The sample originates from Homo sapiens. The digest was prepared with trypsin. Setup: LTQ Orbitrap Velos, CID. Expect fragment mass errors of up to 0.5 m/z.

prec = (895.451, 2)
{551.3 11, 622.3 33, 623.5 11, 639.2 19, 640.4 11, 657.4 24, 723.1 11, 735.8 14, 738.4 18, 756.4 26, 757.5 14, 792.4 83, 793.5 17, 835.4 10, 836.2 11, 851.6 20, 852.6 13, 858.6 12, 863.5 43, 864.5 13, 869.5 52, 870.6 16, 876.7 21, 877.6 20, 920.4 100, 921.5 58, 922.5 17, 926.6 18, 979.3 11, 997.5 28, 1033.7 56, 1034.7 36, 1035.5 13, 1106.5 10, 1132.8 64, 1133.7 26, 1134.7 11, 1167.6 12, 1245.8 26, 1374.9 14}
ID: TGDAAQIVIGAGINMAMR at M+1
Assignment confidence: 40%
Lower-ranked matches: anything else, probability 60%
Precursor neutral mass: 1788.887 Da (M+1 peak)
Fragment ions: 622.3: y5, 623.5: y5 iso1, 657.4: b7, 723.1: y14^2, 738.4: b8-18, 756.4: b8, 757.5: b8 iso1, 792.4: y7, 793.5: y7 iso1, 863.5: y8, 864.5: y8 iso1, 869.5: b9, 870.6: b9 iso1, 920.4: y9, 921.5: y9 iso1, 926.6: b10, 997.5: b11, 1033.7: y10, 1034.7: y10 iso1, 1132.8: y11, 1133.7: y11 iso1, 1167.6: b13, 1245.8: y12